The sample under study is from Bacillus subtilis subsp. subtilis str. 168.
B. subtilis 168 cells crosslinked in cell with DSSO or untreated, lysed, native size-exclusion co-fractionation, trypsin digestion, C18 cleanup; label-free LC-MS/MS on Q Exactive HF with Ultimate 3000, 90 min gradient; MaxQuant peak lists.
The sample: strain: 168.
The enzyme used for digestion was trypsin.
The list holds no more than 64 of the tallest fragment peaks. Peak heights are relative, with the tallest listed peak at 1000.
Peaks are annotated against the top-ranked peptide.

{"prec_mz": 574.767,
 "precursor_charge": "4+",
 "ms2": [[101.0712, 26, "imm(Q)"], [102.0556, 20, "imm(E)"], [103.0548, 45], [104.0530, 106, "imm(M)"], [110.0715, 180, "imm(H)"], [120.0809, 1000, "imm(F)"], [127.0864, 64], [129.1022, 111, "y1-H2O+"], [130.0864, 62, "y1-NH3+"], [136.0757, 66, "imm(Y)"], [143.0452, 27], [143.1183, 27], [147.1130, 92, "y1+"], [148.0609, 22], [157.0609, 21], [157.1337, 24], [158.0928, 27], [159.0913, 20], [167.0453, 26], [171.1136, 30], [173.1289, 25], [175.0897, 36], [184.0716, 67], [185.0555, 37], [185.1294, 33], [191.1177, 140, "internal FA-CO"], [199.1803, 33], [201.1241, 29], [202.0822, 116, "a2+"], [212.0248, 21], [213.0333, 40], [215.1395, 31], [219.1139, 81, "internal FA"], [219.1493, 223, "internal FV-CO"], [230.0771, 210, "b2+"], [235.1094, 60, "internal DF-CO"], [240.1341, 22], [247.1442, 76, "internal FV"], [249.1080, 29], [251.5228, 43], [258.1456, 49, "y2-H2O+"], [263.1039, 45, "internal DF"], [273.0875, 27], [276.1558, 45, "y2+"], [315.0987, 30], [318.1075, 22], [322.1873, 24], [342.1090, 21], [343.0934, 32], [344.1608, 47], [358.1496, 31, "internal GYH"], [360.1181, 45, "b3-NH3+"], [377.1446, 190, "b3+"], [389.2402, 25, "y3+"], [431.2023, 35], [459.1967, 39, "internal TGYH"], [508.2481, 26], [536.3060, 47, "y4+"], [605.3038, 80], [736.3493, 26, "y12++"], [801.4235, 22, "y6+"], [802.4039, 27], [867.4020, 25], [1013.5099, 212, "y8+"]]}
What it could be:
1) NDFVFAMTGYHPDHQFLEK (confidence 99%)
PTMs: none | Formula: C106H146N26O30S | Explained intensity: 74% | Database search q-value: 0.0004 | Source protein: Bacilliredoxin reductase Bdr (bdr, P50736) | Species: Bacillus subtilis | Order not shown by the fragments: N1-D2, V4-M7, T8-H11, P12-D13, H14-Q15